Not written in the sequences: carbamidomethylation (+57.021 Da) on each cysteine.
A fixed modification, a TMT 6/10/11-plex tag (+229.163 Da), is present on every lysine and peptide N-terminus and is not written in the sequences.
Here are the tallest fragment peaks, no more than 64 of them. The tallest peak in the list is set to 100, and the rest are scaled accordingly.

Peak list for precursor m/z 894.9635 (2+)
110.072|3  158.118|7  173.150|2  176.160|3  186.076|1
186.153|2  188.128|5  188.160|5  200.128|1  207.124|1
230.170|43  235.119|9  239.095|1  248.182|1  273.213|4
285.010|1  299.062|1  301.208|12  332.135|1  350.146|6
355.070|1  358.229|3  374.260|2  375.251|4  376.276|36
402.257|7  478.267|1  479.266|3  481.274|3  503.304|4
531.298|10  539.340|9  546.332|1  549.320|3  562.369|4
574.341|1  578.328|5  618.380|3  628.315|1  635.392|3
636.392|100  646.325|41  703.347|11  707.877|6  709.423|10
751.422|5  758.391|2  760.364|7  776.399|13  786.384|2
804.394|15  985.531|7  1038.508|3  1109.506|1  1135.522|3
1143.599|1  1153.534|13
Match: ATEDGTPHDPYK
Reliability: 99%
Monoisotopic mass: 1787.9096 Da
Mass error: +1.6 ppm
Intensity explained: 80%
Source protein: Oxysterol-binding protein 1 (Osbp, Q3B7Z2)
Location: 755-766
Stretches of unproven order: P7-H8
Interpreted peaks: 636.392 -> y3 | 230.170 -> intact tag | 646.325 -> b4 | 376.276 -> y1 | 804.394 -> b6 | 1153.534 -> b9 | 776.399 -> a6 | 301.208 -> b1 | 703.347 -> b5 | 531.298 -> b3 | 235.119 -> internal PH | 539.340 -> y2 | 985.531 -> y6 | 402.257 -> b2 | 350.146 -> internal PHD | 751.422 -> y4 | 273.213 -> a1 | 503.304 -> a3 | 1038.508 -> b8 | 1135.522 -> b9-H2O | 110.072 -> imm(H) | 618.380 -> y3-H2O | 786.384 -> b6-H2O | 374.260 -> a2 | 1143.599 -> y8 | 628.315 -> b4-H2O | 207.124 -> internal PH-CO

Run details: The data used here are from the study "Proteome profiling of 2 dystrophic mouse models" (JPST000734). This sample is of Mus musculus origin. The sample: strain: C57BL/6 background; material: tibialis anterior muscle; health: mixed: healthy and Duchenne muscular dystrophy models; time: 16 weeks of age; multiplexed genotypes: wild type, mdx, mdx52 (3 mice each); fraction: IEF fraction 43. Proteins were digested with trypsin. Recorded with HCD fragmentation (instrument: Q Exactive).